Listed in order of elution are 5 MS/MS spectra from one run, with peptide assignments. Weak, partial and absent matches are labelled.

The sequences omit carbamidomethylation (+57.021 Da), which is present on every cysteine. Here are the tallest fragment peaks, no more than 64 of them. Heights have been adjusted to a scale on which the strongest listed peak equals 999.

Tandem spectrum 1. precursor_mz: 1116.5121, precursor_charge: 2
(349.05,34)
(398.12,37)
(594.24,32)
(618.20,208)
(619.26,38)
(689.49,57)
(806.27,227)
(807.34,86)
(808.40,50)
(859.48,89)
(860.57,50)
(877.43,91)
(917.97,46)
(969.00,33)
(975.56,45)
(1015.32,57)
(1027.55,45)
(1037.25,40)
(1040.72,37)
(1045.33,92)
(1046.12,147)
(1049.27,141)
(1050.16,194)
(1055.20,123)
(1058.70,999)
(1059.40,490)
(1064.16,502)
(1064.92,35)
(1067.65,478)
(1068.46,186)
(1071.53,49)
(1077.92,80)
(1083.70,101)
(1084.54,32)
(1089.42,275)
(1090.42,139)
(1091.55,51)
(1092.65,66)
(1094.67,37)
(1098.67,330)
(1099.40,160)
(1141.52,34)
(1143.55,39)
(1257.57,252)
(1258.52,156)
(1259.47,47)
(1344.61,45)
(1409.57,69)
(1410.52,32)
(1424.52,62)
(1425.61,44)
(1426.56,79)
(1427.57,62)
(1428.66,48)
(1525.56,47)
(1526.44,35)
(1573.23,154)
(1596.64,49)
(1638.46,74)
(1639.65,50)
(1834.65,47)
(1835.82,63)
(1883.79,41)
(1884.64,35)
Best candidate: PAQTPVLTS[Phospho]PAPADSTPGDSSR (prob. 90%)
Mods: phosphorylation on S9
Molecular formula: C90H147N26O38P
Precursor error: -0.5 ppm
Intensity explained: 45%
Measured neutral mass: 2231.010 Da
Explained peaks: {"349.05": "y3 +SSR", "618.20": "y6 +PGD", "806.27": "y8 +ST", "1089.42": "y11 +PAD", "1257.57": "y13 +PA", "1424.52": "y14 +S[Phospho]", "1525.56": "y15 +T", "1834.65": "y18 +PVL", "917.97": "y18 2+", "398.12": "b4", "594.24": "b6 +PV", "808.40": "b8 +LT", "1143.55": "b11 +S[Phospho]PA", "1426.56": "b14 +PAD", "1883.79": "b19", "1071.53": "y11-H2O", "1427.57": "y15-H3PO4", "1059.40": "y21-H2O 2+", "877.43": "b9-H3PO4", "1409.57": "b14-NH3", "1596.64": "b16-H2O", "1067.65": "precursor-H3PO4 2+", "619.26": "y6 M+1", "807.34": "y8 M+1", "1090.42": "y11 M+1", "1258.52": "y13 M+1", "1410.52": "b14-NH3 M+1", "1425.61": "y14 M+1", "1428.66": "y15-H3PO4 M+1", "1526.44": "y15 M+1", "1835.82": "y18 M+1", "1884.64": "b19 M+1"}

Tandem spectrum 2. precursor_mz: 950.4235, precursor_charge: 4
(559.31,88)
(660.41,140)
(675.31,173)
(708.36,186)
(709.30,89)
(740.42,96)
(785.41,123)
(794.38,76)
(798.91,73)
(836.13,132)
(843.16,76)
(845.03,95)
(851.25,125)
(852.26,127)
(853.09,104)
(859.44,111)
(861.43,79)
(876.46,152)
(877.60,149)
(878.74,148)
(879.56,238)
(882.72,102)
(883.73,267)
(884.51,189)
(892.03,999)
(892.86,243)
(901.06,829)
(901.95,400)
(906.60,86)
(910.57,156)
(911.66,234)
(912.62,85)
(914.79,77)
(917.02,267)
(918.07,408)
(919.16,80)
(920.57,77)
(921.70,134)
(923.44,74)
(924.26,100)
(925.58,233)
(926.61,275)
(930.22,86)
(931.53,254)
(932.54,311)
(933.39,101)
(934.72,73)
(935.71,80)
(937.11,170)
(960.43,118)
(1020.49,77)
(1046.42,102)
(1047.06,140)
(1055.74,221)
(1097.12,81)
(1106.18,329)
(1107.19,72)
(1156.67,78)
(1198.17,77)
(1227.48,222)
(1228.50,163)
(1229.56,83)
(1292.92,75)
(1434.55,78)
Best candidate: SATPATDGSATPATDGSVT[Phospho]PATDGSITPATDGSVTPATDR picked at isotope +1 (prob. 15%) or SATPATDGSATPATDGSVTPATDGSITPATDGSVT[Phospho]PATDR picked at isotope +1 (prob. 10%) or SATPATDGSATPATDGSVTPATDGSIT[Phospho]PATDGSVTPATDR picked at isotope +1 (prob. 10%) or SATPATDGSATPATDGSVTPATDGSITPATDGS[Phospho]VTPATDR picked at isotope +1 (prob. 10%)
Too few site-determining ions to place the modification firmly.
Measured neutral mass: 3797.665 Da (M+1 peak)
Explained peaks (best match): {"559.31": "y5", "660.41": "y6 +T", "931.53": "y19 2+", "1106.18": "y22 2+ +T[Phospho]PA", "1227.48": "y25 2+ +GSV", "859.44": "b10", "960.43": "b11 +T", "1156.67": "b26-H3PO4 2+"}

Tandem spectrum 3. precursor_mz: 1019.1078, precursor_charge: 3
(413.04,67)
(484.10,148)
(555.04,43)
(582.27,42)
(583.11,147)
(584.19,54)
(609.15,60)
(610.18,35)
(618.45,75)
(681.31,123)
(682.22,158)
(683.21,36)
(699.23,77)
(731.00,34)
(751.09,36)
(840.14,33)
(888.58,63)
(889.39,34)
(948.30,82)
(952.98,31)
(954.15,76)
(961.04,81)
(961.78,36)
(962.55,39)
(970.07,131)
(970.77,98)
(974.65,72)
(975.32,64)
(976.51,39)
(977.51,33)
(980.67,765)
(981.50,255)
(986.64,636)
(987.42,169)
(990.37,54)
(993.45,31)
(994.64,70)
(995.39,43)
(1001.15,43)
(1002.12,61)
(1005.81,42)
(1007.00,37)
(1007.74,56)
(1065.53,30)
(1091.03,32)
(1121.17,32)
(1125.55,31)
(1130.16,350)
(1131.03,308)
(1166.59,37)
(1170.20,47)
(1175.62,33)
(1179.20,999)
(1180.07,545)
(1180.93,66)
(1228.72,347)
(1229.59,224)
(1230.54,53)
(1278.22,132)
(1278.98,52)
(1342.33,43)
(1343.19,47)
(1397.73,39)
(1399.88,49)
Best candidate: QEN[Deamidated]GAVVPLQAGDGEEGPAPQPHS[Phospho]PPST[Phospho]K (prob. 65%) or QENGAVVPLQAGDGEEGPAPQ[Deamidated]PHS[Phospho]PPST[Phospho]K (prob. 15%) or QENGAVVPLQ[Deamidated]AGDGEEGPAPQPHS[Phospho]PPST[Phospho]K (prob. 10%)
Source protein: Proline-rich transmembrane protein 2 (Prrt2, E9PUL5)
Measured neutral mass: 3054.302 Da
Explained peaks (best match): {"609.15": "y5", "888.58": "y16 2+", "974.65": "y18 2+ +GD", "1179.20": "y22 2+", "1228.72": "y23 2+ +V", "1278.22": "y24 2+ +V", "1342.33": "y26 2+ +GA", "1399.88": "y27 2+ +N[Deamidated]", "699.23": "b7", "961.04": "y19-H3PO4 2+", "484.10": "b5-NH3", "582.27": "b6-H2O", "681.31": "b7-H2O", "583.11": "b6-NH3 or b12 2+", "682.22": "b7-NH3 or y13-H3PO4 2+", "1130.16": "y22-H3PO4 2+ or y21 2+", "986.64": "precursor-H3PO4 3+"}

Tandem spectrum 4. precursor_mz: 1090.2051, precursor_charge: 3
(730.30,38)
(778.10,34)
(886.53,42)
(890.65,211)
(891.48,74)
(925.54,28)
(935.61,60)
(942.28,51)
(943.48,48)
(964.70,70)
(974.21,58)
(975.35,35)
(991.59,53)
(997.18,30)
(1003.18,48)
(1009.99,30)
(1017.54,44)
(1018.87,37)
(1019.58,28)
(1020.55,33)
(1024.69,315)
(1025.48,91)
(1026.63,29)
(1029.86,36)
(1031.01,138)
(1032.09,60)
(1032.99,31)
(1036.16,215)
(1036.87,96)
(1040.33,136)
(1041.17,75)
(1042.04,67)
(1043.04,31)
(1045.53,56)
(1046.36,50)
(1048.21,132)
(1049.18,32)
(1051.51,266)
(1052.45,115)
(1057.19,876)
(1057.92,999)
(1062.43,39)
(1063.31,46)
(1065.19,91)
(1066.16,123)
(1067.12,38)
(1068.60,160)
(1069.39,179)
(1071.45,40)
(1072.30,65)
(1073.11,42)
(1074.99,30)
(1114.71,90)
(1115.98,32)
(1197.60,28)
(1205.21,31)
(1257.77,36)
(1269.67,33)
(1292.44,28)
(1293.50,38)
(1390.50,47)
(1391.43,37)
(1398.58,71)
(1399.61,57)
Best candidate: M[Oxidation]NQLLSRT[Phospho]PALS[Phospho]PQRPLTTQQPQSGTLK picked at isotope +1 (prob. 50%) or M[Oxidation]NQLLS[Phospho]RTPALS[Phospho]PQRPLTTQQPQSGTLK picked at isotope +1 (prob. 30%)
Too few site-determining ions to place the modification firmly.
Measured neutral mass: 3267.593 Da (M+1 peak)
Explained peaks (best match): {"730.30": "y7", "778.10": "y14 2+", "890.65": "y16 2+ +PQ", "1031.01": "y18 2+ +LS[Phospho]", "1066.16": "y19 2+ +A", "1114.71": "y20 2+ +P", "886.53": "b15-H3PO4 2+", "991.59": "b17-H3PO4 2+", "1040.33": "b8 or b17 2+", "1057.19": "precursor-H3PO4 3+"}

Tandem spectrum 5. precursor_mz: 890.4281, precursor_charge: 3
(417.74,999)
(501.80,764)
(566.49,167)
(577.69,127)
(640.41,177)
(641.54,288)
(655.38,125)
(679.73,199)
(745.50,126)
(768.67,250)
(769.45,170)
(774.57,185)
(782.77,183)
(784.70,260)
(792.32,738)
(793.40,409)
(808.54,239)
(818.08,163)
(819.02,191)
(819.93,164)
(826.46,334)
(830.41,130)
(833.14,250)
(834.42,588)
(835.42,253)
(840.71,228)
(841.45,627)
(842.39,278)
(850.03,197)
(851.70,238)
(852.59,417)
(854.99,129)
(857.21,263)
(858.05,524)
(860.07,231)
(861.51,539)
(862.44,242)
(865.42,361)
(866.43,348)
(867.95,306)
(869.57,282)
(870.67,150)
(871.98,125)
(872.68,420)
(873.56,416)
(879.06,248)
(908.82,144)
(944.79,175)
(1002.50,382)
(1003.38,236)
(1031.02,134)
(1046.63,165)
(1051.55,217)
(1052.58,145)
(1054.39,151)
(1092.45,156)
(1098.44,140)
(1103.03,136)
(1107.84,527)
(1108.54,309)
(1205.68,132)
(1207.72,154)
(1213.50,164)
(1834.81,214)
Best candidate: SS[Phospho]SLPGTACLEQLLEPAPPPAEPAR picked at isotope +1 (prob. 35%) or S[Phospho]SSLPGTACLEQLLEPAPPPAEPAR picked at isotope +1 (prob. 30%) or SSS[Phospho]LPGTACLEQLLEPAPPPAEPAR picked at isotope +1 (prob. 20%) or SSSLPGT[Phospho]ACLEQLLEPAPPPAEPAR picked at isotope +1 (prob. 5%)
Too few site-determining ions to place the modification firmly.
Source protein: Multiple C2 and transmembrane domain-containing protein 1 (Mctp1, E9PV86)
Measured neutral mass: 2668.262 Da (M+1 peak)
Explained peaks (best match): {"640.41": "y6", "834.42": "y8 +PP", "417.74": "y8 2+", "1002.50": "y10 +PA", "501.80": "y10 2+", "566.49": "y11 2+ +E", "679.73": "y13 2+ +LL", "944.79": "y17 2+", "1031.02": "y19 2+ +TA", "1107.84": "y21 2+ +PG", "1207.72": "y23 2+ +SL", "1054.39": "b10", "1834.81": "b17", "1213.50": "b12-H3PO4", "908.82": "b17-H2O 2+", "835.42": "y8 M+1", "1003.38": "y10 M+1"}

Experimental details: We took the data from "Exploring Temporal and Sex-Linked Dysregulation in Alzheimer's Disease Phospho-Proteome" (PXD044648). Sampled organism(s): Mus musculus. Global hippocampal phosphoproteome profiling of the 5XFAD familial Alzheimer's disease mouse model versus wild-type mice across three ages (three, six and nine months) with equal numbers of males and females. These runs belong to the nine-month time point. The protease used was trypsin. Which instrument and fragmentation? LTQ Orbitrap Elite and CID. Fragment m/z values are accurate only to about 0.5.